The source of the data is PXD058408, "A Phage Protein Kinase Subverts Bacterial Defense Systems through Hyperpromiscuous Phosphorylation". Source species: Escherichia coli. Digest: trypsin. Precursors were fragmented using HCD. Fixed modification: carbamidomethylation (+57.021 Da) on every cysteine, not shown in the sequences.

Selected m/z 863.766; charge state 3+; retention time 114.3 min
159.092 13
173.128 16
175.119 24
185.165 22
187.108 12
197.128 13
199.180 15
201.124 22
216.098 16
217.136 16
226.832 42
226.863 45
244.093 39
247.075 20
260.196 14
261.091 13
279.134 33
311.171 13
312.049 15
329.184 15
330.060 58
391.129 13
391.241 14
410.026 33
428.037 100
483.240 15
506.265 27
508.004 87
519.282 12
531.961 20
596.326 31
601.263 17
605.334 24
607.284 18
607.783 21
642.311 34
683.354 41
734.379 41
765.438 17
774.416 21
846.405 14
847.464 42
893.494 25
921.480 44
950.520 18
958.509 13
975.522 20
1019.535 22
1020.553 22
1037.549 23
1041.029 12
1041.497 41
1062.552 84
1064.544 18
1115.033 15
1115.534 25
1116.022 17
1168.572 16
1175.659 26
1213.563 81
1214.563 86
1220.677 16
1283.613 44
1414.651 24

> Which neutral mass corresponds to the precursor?
2588.276 Da, obtained as 3 × (m/z − 1.00728).

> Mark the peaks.
260.196 y2 +LK | 391.241 y3 +M | 506.265 y4 +D | 605.334 y5 +V | 734.379 y6 +E | 847.464 y7 +L | 975.522 y8 +Q | 1062.552 y9 +S | 483.240 b4 | 596.326 b5 +I | 683.354 b6 +S | 893.494 b8 +PL | 950.520 b9 +G | 1037.549 b10 +S | 519.282 b10^2+ | 1168.572 b11 +M | 1283.613 b12 +D | 642.311 b12^2+ | 1414.651 b13 +M | 958.509 y8-17 | 1019.535 b10-18 | 1213.563 b22-17^2+ | 217.136 a2 | 311.171 int LSQ-18 | 329.184 int LSQ | 391.129 int GSMD | 601.263 int PLGSMD

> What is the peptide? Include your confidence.
1. MITHISPLGSMDMLSQLEVDMLK, 99%

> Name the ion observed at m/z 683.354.
The identity of the m/z 683.354 peak is b6: the first 6 residues (MITHIS), charge 1+.

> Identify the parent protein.
Pyrimidine/purine nucleotide 5'-monophosphate nucleosidase (ppnN, P0ADS0), residues 1 to 23.

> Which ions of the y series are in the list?
y2, y3, y4, y5, y6, y7, y8 and y9.